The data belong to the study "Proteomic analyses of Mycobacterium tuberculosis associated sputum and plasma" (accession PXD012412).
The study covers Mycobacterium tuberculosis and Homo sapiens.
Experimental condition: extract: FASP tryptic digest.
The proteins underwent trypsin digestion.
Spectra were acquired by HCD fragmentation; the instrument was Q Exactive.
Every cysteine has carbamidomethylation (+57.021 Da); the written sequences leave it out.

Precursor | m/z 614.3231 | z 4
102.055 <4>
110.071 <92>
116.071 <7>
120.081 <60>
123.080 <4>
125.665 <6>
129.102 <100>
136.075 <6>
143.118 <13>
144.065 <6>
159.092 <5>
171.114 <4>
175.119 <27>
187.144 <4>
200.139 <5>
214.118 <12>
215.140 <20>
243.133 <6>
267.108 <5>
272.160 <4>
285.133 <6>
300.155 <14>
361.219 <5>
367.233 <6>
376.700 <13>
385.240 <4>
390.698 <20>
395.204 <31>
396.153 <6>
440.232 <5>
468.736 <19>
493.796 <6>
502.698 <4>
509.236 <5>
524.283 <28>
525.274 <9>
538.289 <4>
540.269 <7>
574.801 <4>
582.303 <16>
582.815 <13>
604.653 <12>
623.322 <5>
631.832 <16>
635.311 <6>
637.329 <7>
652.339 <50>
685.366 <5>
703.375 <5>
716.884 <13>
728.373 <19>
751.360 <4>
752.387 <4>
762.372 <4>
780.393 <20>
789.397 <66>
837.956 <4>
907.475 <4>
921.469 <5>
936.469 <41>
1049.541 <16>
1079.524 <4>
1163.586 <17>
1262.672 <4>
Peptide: (ac)-TKLEEHLEGIVNIFHQYSVR
Est. probability: 99%
Mods: acetylation on the N-terminus | Elemental formula: C111H172N30O33 | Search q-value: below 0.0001 | Taxon: Homo sapiens | Stretches of unproven order: L7-E8, S18-V19
Ions assigned: 175.119 = y1, 361.219 = y3, 524.283 = y4, 652.339 = y5, 789.397 = y6, 395.204 = y6^2, 936.469 = y7, 468.736 = y7^2, 1049.541 = y8, 525.274 = y8^2, 1163.586 = y9, 582.303 = y9^2, 1262.672 = y10, 631.832 = y10^2, 716.884 = y12^2, 837.956 = y14^2, 604.653 = y15^3, 728.373 = y18^3, 144.065 = b1, 272.160 = b2, 385.240 = b3, 780.393 = b6, 390.698 = b6^2, 1079.524 = b9, 540.269 = b9^2, 703.375 = b12^2, 635.311 = y5-NH3, 623.322 = y10-NH3^2, 367.233 = b3-H2O, 762.372 = b6-H2O, 116.071 = a1, 752.387 = a6, 143.118 = int(GI-CO), 171.114 = int(GI), 214.118 = int(VN), 215.140 = int(LE-CO), 243.133 = int(LE), 267.108 = int(EH), 285.133 = int(FH), 300.155 = int(LEG), 396.153 = int(EEH), 509.236 = int(LEEH), 102.055 = immonium E, 110.071 = immonium H, 120.081 = immonium F, 136.075 = immonium Y